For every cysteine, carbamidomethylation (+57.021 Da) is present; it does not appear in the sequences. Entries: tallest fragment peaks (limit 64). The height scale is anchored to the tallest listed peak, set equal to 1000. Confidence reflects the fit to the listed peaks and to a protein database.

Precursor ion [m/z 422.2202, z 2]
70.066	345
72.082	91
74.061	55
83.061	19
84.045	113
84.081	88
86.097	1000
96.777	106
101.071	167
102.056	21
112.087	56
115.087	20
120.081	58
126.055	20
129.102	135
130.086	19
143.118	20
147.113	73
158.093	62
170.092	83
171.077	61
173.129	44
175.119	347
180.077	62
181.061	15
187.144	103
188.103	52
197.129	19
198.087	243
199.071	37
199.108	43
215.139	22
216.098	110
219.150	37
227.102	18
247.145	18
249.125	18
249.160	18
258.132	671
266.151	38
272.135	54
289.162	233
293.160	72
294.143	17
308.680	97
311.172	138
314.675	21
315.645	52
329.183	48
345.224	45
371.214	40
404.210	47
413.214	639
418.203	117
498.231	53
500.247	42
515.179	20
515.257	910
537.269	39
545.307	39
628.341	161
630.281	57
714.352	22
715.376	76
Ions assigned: {"immonium P": 70.066, "immonium E-18": 84.045, "immonium L/I": 86.097, "a1": 101.071, "immonium E": 102.056, "immonium R-17": 112.087, "y1-17": 158.093, "y1": 175.119, "a2": 188.103, "b2-18": 198.087, "b2-17": 199.071, "int PE-28": 199.108, "b2": 216.098, "int PE": 227.102, "y4-18(2+)": 249.125, "y4(2+)": 258.132, "y2-17": 272.135, "y2": 289.162, "b3-18": 311.172, "y5(2+)": 314.675, "b3": 329.183, "p-18(2+)": 413.214, "y3": 418.203, "y4-17": 498.231, "y4": 515.257, "b5-18": 537.269, "y5": 628.341, "y6": 715.376}
Sequence: QSLPENR
Estimated confidence: 0.99
Chemical formula: C34H58N12O13
Monoisotopic mass: 842.4246 Da
Error: +1.4 ppm
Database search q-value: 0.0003
Order taken from the database: none

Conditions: Recorded for this sample: organism: Synechococcus; treatment: cyanophage infection. Protease: trypsin. For these measurements the instrument was Q Exactive and fragmentation was done by HCD.